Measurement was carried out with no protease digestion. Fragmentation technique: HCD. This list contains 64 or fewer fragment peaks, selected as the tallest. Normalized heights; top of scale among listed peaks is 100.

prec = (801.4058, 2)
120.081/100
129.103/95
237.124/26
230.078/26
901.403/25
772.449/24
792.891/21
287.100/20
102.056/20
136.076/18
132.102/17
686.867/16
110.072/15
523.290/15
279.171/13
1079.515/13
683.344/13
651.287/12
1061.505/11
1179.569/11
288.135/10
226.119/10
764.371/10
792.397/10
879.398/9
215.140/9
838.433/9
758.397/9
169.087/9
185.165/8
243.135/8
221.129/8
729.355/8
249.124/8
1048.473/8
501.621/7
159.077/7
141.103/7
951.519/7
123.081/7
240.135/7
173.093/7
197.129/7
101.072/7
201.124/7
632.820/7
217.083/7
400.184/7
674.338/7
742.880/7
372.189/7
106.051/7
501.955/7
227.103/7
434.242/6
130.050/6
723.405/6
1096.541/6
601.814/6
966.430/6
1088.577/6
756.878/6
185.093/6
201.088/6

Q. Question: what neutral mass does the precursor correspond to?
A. The neutral mass is 1600.797 Da, from (m/z − 1.00728) × 2.

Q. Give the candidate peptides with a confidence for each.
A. NDGLNHLDSLKGTFA
Probability correct: 99%
Lower-ranked matches: none found

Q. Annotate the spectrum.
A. 237.124 = y2, 523.290 = y5, 723.405 = y7, 838.433 = y8, 951.519 = y9, 1088.577 = y10, 601.814 = y11²⁺, 686.867 = y13²⁺, 230.078 = b2, 287.100 = b3, 400.184 = b4, 651.287 = b6, 764.371 = b7, 879.398 = b8, 966.430 = b9, 1079.515 = b10, 632.820 = b12²⁺, 683.344 = b13²⁺, 756.878 = b14²⁺, 1061.505 = b10-H2O, 674.338 = b13-H2O²⁺, 372.189 = a4, 792.397 = p-H2O²⁺, 792.891 = p-NH3²⁺, 159.077 = internal-GT, 201.124 = internal-SL, 221.129 = internal-TF-CO, 249.124 = internal-TF, 434.242 = internal-KGTF, 110.072 = Imm-H, 120.081 = Imm-F

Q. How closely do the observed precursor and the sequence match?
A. The calculated m/z comes out at 801.3995, for an error of +7.8 ppm.

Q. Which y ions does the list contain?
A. y2, y5, y7, y8, y9, y10, y11 and y13.